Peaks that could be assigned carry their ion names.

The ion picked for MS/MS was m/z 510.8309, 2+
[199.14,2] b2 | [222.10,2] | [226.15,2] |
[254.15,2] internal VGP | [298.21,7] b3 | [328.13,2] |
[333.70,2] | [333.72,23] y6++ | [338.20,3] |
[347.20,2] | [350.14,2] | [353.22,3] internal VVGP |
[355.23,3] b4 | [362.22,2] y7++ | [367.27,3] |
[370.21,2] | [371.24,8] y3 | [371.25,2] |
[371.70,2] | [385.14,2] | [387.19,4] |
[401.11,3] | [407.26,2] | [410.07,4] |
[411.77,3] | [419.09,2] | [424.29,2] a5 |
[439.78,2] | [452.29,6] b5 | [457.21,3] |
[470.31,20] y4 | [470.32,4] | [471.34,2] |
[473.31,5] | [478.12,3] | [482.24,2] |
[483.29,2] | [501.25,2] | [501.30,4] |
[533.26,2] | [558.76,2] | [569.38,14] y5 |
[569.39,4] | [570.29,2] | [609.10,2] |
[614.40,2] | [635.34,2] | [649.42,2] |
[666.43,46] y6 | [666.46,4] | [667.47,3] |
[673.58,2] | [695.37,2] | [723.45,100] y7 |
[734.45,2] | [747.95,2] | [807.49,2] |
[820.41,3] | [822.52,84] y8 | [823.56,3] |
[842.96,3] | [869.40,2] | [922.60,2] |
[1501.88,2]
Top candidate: VVVGPVVVPR, 99%
Formula: C48H85N13O11
Backbone bonds with an ion: 6 of 9
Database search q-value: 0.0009
Source protein: Alpha-2-HS-glycoprotein (Ahsg, P29699)
Stretches of unproven order: V8-R10

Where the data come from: The specimen is from Mus musculus. Experimental condition: material: plasma; extract: endogenous peptide extract. Prep note: protease digestion skipped. The measurements were made on timsTOF HT.